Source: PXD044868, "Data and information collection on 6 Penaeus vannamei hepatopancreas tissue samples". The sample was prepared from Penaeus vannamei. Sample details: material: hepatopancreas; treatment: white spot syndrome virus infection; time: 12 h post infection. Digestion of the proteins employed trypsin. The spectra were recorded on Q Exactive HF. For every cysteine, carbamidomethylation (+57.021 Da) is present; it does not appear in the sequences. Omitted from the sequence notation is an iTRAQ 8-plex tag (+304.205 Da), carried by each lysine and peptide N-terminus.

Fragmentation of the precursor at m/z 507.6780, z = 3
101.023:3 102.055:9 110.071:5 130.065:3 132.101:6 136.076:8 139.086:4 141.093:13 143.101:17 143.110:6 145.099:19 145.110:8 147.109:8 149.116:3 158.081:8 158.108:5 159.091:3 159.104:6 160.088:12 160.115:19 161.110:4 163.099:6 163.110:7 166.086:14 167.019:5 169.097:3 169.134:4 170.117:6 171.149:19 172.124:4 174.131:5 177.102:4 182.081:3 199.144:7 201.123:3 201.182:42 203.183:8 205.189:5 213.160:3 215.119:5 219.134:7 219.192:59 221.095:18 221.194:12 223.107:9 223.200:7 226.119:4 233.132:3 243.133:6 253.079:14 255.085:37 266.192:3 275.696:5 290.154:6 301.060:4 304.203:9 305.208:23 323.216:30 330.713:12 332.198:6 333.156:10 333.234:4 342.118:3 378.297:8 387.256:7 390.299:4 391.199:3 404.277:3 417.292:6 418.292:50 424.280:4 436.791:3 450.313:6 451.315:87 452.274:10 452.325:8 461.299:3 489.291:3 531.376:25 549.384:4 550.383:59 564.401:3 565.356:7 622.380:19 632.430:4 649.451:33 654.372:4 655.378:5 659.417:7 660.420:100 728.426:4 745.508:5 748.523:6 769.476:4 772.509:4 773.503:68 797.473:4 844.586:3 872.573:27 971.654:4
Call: LIELVVVK 0.99
Error: -2.7 ppm
Backbone bonds with an ion: 7 of 7
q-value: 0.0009
Source protein: ubiquitinyl hydrolase 1 (C7M84_018396, A0A423SHS6)
Position in protein: 122-129
Protein's organism: Penaeus vannamei
Measured neutral mass: 1520.012 Da
Residues whose order the peaks leave open: none
Matched peaks:
| m/z | ion |
|---|---|
| 451.315 | y1 |
| 550.383 | y2 |
| 275.696 | y2^2 |
| 649.451 | y3 |
| 748.523 | y4 |
| 418.292 | b1 |
| 531.376 | b2 |
| 660.420 | b3 |
| 773.503 | b4 |
| 872.573 | b5 |
| 844.586 | y5-NH3 |
| 390.299 | a1 |
| 632.430 | a3 |
| 745.508 | a4 |
| 102.055 | imm(E) |
| 305.208 | whole tag |